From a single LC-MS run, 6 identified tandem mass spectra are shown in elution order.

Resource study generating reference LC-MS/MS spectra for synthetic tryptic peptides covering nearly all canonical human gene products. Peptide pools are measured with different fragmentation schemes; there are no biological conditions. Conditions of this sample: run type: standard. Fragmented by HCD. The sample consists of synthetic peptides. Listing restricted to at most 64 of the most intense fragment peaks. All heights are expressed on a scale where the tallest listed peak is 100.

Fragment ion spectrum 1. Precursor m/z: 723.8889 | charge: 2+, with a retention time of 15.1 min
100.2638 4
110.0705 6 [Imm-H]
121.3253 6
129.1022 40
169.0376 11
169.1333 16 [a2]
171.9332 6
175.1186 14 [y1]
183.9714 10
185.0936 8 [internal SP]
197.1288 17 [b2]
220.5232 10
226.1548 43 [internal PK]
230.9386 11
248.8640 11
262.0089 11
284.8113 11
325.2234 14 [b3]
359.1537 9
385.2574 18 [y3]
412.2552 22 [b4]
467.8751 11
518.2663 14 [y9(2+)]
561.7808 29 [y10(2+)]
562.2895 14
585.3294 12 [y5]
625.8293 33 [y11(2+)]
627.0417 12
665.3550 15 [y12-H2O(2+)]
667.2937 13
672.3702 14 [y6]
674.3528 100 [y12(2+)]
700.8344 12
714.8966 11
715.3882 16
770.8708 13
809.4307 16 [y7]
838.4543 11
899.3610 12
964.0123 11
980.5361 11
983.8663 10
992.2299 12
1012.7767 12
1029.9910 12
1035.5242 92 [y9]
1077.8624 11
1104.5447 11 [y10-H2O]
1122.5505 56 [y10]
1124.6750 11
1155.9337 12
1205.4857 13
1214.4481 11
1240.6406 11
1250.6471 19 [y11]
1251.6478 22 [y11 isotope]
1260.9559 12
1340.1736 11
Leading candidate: VPKSPEHSAEPIR
Est. probability: 99%
Could also be: nothing close

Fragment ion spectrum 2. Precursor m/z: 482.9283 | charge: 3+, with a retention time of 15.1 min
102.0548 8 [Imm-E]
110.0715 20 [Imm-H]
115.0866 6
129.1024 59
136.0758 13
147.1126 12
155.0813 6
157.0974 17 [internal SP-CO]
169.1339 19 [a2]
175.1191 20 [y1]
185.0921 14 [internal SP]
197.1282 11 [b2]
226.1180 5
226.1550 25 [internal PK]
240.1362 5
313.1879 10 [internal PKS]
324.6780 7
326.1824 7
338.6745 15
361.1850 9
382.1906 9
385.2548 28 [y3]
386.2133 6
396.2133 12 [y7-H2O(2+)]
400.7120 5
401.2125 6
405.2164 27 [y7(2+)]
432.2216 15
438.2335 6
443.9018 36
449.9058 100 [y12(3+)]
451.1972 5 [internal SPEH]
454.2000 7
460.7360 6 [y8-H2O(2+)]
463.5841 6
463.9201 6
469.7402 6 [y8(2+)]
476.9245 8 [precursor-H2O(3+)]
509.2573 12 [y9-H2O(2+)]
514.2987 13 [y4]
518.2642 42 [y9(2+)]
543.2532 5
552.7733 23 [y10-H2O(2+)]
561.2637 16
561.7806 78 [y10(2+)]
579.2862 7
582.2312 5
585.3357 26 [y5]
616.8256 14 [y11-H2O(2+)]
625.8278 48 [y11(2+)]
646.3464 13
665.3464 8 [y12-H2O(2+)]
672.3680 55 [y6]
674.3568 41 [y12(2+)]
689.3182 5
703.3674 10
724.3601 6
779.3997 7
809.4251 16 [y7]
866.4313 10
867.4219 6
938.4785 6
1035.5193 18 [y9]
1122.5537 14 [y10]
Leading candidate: VPKSPEHSAEPIR
Est. probability: 99%
Could also be: nothing close

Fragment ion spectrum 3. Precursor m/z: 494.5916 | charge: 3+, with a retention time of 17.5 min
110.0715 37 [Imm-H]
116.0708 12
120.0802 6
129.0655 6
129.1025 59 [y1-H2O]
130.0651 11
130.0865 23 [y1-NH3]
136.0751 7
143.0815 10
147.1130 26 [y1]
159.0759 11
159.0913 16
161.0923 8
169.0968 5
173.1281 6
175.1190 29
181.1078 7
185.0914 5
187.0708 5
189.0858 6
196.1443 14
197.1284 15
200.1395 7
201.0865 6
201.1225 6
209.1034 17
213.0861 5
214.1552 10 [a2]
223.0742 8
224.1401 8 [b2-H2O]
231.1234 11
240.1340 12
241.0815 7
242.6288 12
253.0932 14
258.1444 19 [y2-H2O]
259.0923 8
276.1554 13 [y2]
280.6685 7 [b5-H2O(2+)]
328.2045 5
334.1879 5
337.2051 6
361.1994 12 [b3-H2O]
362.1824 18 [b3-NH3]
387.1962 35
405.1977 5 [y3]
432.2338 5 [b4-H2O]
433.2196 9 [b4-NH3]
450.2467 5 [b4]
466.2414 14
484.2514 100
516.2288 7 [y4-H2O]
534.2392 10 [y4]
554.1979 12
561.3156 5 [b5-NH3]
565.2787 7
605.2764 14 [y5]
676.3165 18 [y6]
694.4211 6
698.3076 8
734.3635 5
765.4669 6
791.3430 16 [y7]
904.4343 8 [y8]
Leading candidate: QLHAKIDAAEEEK
Est. probability: 99%
Could also be: nothing close

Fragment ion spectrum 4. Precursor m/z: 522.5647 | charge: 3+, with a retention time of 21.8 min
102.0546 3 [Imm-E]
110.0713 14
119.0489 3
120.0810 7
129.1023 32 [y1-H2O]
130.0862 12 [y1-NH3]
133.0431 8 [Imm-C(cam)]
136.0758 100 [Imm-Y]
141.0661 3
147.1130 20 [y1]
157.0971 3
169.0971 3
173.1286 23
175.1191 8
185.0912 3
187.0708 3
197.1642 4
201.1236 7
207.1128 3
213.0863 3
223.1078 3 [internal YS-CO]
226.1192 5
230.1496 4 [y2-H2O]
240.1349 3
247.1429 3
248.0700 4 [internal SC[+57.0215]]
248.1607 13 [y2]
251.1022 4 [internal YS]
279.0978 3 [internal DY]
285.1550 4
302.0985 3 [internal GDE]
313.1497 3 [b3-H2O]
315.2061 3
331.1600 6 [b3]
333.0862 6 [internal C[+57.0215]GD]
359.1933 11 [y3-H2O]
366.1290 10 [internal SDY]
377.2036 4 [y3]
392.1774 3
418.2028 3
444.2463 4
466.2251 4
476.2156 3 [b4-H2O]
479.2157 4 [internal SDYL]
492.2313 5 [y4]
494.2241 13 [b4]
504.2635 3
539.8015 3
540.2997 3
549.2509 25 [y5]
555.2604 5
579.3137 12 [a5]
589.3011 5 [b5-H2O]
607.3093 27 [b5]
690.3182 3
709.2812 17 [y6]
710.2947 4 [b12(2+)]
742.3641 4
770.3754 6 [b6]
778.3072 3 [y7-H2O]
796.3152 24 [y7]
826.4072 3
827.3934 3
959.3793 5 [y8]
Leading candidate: KSDYLYSC[+57.0215]GDETK
Est. probability: 99%
Could also be: nothing close

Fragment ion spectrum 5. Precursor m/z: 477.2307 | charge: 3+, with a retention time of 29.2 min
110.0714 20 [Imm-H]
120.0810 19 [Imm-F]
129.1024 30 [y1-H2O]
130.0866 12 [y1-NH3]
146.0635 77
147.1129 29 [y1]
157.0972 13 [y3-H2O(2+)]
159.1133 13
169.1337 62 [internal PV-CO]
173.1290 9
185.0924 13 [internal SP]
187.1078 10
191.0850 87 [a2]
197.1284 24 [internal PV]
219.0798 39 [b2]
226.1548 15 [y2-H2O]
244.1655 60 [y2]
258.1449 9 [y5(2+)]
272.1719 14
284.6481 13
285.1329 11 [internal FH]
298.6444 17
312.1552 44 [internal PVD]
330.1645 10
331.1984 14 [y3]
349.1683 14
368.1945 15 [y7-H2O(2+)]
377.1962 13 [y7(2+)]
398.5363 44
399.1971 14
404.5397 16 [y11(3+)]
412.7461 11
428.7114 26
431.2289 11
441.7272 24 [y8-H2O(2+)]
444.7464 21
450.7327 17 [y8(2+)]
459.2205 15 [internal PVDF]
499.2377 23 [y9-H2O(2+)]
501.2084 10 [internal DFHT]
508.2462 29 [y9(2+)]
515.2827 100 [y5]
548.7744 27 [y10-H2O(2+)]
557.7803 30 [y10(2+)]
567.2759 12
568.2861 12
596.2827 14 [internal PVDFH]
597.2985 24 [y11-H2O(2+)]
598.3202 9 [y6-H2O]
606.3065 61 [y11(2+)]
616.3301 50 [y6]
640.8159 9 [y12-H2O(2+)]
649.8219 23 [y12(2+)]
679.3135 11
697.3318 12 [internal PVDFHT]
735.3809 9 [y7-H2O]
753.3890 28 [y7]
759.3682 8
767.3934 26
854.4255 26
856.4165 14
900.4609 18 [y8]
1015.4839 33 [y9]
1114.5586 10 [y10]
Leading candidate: MSPVDFHTPSSPK
Est. probability: 99%
Could also be: nothing close

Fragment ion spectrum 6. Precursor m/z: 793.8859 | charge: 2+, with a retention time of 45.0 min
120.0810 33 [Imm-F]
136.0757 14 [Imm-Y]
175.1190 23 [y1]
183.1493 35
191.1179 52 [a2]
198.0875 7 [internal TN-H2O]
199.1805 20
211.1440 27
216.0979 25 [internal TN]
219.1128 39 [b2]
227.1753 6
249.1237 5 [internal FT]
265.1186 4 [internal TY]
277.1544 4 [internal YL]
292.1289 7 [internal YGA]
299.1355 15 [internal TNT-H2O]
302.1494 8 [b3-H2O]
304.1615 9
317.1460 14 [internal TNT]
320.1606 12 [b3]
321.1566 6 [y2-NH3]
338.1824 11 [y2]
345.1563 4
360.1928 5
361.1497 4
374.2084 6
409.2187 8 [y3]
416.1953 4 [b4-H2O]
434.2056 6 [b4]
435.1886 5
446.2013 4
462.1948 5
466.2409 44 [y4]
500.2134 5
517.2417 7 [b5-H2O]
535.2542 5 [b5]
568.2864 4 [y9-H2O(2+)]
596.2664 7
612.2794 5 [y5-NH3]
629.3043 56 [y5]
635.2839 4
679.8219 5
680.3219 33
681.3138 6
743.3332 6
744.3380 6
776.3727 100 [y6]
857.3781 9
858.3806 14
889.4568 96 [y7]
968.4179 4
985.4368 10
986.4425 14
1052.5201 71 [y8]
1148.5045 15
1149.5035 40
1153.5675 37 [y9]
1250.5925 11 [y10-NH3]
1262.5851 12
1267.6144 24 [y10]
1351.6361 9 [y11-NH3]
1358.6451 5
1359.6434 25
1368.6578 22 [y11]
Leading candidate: AFTNTYLFYGAYR
Est. probability: 99%
Could also be: nothing close